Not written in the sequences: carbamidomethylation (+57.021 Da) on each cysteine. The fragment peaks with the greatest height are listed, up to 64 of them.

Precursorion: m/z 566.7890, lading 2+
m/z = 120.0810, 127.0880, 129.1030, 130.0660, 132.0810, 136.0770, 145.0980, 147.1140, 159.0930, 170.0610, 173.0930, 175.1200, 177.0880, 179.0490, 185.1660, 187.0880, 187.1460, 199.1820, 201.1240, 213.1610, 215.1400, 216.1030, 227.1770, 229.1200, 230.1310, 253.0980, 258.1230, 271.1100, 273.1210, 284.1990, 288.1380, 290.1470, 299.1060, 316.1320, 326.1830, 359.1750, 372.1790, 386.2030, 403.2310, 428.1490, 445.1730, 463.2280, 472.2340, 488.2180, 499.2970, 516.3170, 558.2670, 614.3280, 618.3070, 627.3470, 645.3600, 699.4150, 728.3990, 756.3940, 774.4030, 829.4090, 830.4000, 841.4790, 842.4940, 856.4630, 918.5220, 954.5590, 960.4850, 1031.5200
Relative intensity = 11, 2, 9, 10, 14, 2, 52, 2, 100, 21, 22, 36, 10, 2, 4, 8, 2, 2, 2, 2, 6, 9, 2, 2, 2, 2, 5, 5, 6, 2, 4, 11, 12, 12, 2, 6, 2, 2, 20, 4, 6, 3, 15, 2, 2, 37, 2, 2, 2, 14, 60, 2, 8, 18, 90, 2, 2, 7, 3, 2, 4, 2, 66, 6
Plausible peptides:
#1 TAWEELIDR, probability 0.99
Mods: none
Chemical formula: C50H77N13O17
Precursor mass error: +6.5 ppm
Bonds covered: 8 of 8
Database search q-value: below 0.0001
Fragment ions:
a2+ 145.0980
imm(W) 159.0930
b2+ 173.0930
y1+ 175.1200
LI-CO internal 199.1820
ID-CO internal 201.1240
LI internal 227.1770
ID internal 229.1200
AW-CO internal 230.1310
AW internal 258.1230
y2-NH3+ 273.1210
WE-CO internal 288.1380
y2+ 290.1470
WE internal 316.1320
b3+ 359.1750
EEL internal 372.1790
y3-NH3+ 386.2030
y3+ 403.2310
WEE internal 445.1730
y7-NH3++ 472.2340
b4+ 488.2180
y4+ 516.3170
y5-H2O+ 627.3470
y5+ 645.3600
y6-H2O+ 756.3940
y6+ 774.4030
y7+ 960.4850
y8+ 1031.5200

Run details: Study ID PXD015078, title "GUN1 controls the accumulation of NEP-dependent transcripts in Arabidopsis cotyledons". Species sampled: Arabidopsis thaliana. Sample conditions: strain: Col-0; genotype: wild type; material: seedlings (cotyledons); treatment: lincomycin; time: 6 days after sowing; extract: soluble protein fraction. The peptides come from proteins digested with trypsin. The instrument was Q Exactive.